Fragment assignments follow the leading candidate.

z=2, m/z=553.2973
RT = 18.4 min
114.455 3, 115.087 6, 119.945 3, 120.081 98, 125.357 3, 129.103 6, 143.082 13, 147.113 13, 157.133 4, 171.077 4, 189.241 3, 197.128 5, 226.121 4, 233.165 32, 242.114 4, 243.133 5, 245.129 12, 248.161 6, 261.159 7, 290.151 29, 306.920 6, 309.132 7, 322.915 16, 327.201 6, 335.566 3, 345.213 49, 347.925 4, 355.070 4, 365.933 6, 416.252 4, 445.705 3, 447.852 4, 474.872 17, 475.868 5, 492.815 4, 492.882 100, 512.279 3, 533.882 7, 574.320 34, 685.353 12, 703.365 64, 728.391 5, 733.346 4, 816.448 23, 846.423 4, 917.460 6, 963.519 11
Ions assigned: y1 +K at 147.113, y2 +T at 248.161, y3 +P at 345.213, y4 +A at 416.252, y6 +GT at 574.320, y7 +E at 703.365, y8 +I at 816.448, y9 +F at 963.519, b2 +AA at 143.082, b3 +F at 290.151, y1-H2O at 129.103, y3-H2O at 327.201, y7-H2O at 685.353, a2 at 115.087, FI-CO internal at 233.165, IE internal at 243.133, FI internal at 261.159, F immonium at 120.081
First choice: AAFIEGTAPTK
Chance of being right: 99%
Modifications: none
Formula: C50H80N12O16
Precursor mass error: -1.3 ppm
Matched intensity: 62%
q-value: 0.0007
From protein: Penicillin-binding protein 1A (CD630_07810, Q189X7)
Residues: 785-795
Taxon: Clostridioides difficile

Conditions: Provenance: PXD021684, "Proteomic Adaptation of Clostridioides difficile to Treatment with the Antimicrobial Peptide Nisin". Sample: Clostridioides difficile 630. Recorded for this sample: strain: 630Δerm; genotype: wild type; material: cells; medium: brain heart infusion; treatment: none (control, before nisin); time: 0 min; extract: membrane fraction; method: Q Exactive, top10 DDA. Protein cleavage by trypsin. Fragmentation was carried out by HCD.